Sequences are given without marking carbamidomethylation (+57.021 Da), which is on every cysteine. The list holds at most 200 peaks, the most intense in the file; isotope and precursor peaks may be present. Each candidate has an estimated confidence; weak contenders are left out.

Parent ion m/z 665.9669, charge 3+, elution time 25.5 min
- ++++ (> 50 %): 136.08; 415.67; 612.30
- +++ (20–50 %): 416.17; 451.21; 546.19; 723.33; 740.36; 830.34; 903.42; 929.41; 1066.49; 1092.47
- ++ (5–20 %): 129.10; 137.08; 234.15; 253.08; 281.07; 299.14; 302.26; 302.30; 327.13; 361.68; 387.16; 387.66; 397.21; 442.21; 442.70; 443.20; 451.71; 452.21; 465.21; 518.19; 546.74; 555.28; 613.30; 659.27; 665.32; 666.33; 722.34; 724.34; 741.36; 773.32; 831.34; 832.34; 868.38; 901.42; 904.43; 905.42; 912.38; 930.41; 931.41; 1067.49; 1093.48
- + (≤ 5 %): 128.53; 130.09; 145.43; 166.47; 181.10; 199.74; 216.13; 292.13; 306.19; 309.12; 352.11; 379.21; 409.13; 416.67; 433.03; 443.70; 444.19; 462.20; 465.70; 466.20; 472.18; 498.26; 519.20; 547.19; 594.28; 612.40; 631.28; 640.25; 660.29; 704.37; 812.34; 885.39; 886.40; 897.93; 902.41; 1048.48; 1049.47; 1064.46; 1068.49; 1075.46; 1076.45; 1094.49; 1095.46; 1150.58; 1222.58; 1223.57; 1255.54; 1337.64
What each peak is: nothing assigned
ID: not identified

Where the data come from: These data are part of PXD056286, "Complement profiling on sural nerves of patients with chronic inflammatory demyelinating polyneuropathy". Source species: Homo sapiens. Sample conditions: material: sural nerve. Proteolytic enzyme: trypsin. Note that the data were acquired on Q Exactive HF with HCD fragmentation.